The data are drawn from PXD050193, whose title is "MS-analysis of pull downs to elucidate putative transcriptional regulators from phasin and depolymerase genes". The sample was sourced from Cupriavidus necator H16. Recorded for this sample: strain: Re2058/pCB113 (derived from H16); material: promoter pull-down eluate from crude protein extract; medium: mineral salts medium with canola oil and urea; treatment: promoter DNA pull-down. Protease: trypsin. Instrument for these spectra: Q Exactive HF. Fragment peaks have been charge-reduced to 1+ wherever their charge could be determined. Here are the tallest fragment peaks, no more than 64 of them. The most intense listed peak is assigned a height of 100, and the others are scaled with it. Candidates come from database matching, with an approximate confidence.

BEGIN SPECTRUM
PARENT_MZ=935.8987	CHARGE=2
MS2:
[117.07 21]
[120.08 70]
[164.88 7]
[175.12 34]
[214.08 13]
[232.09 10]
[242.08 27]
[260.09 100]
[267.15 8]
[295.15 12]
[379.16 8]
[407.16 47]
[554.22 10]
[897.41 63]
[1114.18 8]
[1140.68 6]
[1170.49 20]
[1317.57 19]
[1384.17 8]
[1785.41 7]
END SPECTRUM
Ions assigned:
| m/z | ion |
|---|---|
| 175.12 | y_1 |
| 897.41 | y_7 |
| 1170.49 | y_10 |
| 1317.57 | y_11 |
| 260.09 | b_2 |
| 407.16 | b_3 |
| 554.22 | b_4 |
| 242.08 | b_2-H2O |
| 117.07 | a_1 |
| 232.09 | a_2 |
| 379.16 | a_3 |
| 267.15 | FF-CO internal |
| 295.15 | FF internal |
| 120.08 | imm(F) |
Assignment: [Carbamidomethyl]-SDFFFGTDPFSEFDR
Certainty: 40%
Neutral mass: 1869.783 Da